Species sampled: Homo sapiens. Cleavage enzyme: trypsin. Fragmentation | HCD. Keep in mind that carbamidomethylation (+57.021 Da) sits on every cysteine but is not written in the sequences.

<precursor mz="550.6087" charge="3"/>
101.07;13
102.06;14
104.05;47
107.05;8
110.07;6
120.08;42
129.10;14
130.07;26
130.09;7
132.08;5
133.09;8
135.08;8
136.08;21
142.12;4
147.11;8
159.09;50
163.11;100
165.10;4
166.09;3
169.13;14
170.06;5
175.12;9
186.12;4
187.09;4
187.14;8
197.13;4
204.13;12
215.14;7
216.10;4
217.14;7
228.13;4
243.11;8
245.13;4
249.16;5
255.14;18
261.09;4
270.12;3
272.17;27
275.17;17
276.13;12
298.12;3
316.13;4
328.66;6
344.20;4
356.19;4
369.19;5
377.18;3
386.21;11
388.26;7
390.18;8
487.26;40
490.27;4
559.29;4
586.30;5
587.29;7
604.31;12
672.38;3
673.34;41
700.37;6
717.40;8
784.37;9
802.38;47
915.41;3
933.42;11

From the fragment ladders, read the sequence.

Precursor (3+) at m/z 550.6087: neutral mass 1648.804 Da.

y series, read from the C-terminus, beginning at water plus a proton (19.018):
y1 175.12: +156.10 = R
y2 272.17: +97.05 = P
y3 386.21: +114.04 = N
y4 487.26: +101.05 = T
y5 673.34: +186.08 = W
y6 802.38: +129.04 = E
y7 933.42: +131.04 = M
Mass difference, last y ion to MH+: 716.39 = residues not identified by this step

b series, read from the N-terminus, starting from a proton (1.007):
b2 215.14: +214.13 = a gap (could be L/I + T, in either order)
b4 490.27: +275.13 = a gap (could be F + Q, or K + M(+15.99), in either order)
b5 604.31: +114.04 = N
b6 717.40: +113.09 = L/I

Putting the steps together: (214.13 Da)(275.13 Da)NLMEWTNPR. This is not a full sequence. Any L could be I.

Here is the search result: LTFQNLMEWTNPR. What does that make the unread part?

Gap 214.13 -> LT (214.132)
Gap 275.13 -> FQ (275.127)
The whole peptide comes to 1648.803 Da, against 1648.804 measured.

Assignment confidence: almost certain, 99%
Peak annotations: 101.07 Q immonium; 102.06 E immonium; 104.05 M immonium; 120.08 F immonium; 159.09 W immonium; 175.12 y1; 187.14 a2; 197.13 b2-H2O; 215.14 b2; 216.10 TN internal; 228.13 NL internal; 243.11 QN internal; 255.14 y2-NH3; 261.09 ME internal; 272.17 y2; 276.13 FQ internal; 298.12 EW-H2O internal; 316.13 EW internal; 328.66 y5-NH3^2+; 344.20 b3-H2O; 356.19 QNL internal; 369.19 y3-NH3; 377.18 TFQ internal; 386.21 y3; 390.18 FQN internal; 487.26 y4; 490.27 b4; 586.30 b5-H2O; 587.29 b5-NH3; 604.31 b5; 673.34 y5; 717.40 b6; 784.37 y6-H2O; 802.38 y6; 915.41 y7-H2O; 933.42 y7